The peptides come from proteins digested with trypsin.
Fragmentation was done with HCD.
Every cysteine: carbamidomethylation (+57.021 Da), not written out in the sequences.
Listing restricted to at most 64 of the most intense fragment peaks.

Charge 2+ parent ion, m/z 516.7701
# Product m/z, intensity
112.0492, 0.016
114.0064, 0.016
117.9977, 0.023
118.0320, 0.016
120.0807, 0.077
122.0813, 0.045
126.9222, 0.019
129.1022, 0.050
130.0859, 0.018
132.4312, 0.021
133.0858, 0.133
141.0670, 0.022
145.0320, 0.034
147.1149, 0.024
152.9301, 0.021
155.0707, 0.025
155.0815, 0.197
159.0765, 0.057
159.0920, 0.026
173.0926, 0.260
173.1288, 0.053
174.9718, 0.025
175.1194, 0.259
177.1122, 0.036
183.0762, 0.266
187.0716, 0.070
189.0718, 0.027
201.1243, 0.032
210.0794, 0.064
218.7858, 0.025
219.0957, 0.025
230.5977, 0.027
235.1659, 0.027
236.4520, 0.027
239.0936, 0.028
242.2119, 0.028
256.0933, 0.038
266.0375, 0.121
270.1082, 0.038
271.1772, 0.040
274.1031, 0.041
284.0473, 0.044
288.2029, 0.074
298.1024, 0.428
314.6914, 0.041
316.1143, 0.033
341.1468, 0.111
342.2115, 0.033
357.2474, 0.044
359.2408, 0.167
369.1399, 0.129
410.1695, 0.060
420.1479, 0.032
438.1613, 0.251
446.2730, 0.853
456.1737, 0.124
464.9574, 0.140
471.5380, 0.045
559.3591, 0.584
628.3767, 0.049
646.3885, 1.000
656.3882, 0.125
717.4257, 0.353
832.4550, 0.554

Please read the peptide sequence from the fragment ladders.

The precursor's neutral mass is 1031.526 Da, given m/z 516.7701 and charge 2+.

Stepping through the y ions from the C-terminus, beginning from water plus a proton (19.018):
y1 175.1194: +156.1016 = R
y2 288.2029: +113.0835 = L/I
y3 359.2408: +71.0379 = A
y4 446.2730: +87.0322 = S
y5 559.3591: +113.0861 = L/I
y6 646.3885: +87.0294 = S
y7 717.4257: +71.0372 = A
y8 832.4550: +115.0293 = D
Last y ion to whole peptide (MH+): 200.08 = a gap that may be A + E (this step gives no order)

Combined: <200.08>DASLSALR. These steps give only the mass of each gap. Each L may be isoleucine.

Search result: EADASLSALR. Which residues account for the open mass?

Gap 200.08 -> EA (200.080)
Whole peptide: calculated 1031.525 Da, measured 1031.526.

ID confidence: very strong
Interpreted peaks: 141.0670 (internal AS-H2O); 159.0765 (internal AS); 173.0926 (a2); 173.1288 (internal SL-CO); 175.1194 (y1); 183.0762 (b2-H2O); 187.0716 (internal AD); 201.1243 (internal SL); 256.0933 (internal DAS-H2O); 271.1772 (y2-NH3); 274.1031 (internal DAS); 288.2029 (y2); 298.1024 (b3-H2O); 314.6914 (y6-H2O²⁺); 316.1143 (b3); 342.2115 (y3-NH3); 359.2408 (y3); 369.1399 (b4-H2O); 446.2730 (y4); 456.1737 (b5-H2O); 559.3591 (y5); 628.3767 (y6-H2O); 646.3885 (y6); 717.4257 (y7); 832.4550 (y8)